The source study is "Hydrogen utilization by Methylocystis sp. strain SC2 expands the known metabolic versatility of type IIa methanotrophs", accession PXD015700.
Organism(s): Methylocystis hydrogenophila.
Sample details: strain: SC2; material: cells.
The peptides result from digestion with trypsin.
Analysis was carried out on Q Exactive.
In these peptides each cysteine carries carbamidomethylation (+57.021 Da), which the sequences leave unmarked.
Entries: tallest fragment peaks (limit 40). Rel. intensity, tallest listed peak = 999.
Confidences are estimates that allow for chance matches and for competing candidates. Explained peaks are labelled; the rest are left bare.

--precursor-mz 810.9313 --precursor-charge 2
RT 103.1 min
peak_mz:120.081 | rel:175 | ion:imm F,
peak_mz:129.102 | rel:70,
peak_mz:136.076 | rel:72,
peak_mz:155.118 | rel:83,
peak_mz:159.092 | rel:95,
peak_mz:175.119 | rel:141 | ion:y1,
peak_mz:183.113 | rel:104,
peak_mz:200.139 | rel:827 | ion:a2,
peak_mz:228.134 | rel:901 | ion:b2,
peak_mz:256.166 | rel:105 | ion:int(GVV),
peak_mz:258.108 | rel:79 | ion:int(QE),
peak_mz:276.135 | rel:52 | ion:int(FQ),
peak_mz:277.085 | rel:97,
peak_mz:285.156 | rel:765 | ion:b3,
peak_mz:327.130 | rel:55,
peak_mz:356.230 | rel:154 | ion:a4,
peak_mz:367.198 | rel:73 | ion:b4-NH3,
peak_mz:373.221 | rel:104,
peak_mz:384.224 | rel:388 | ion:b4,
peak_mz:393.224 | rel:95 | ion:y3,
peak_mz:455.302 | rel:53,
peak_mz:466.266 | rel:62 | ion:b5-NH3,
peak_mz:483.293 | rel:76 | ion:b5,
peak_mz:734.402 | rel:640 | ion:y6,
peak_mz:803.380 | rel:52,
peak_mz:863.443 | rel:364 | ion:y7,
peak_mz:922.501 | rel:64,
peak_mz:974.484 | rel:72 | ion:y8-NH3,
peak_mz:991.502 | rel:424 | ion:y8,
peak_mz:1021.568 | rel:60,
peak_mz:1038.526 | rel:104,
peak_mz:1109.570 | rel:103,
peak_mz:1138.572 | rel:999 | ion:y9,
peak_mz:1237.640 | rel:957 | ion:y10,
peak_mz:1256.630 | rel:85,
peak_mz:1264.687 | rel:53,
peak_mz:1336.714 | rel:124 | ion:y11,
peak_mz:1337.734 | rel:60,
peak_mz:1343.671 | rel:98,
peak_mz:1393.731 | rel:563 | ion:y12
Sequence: NIGVVFQEPMLFAR (prob. 99%)
PTMs: none
Molecular formula: C75H117N19O19S
Calculated mass: 1619.8494 Da
Share of listed intensity explained: 85%
Bonds covered: 9 of 13
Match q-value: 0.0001
Measured neutral mass: 1619.848 Da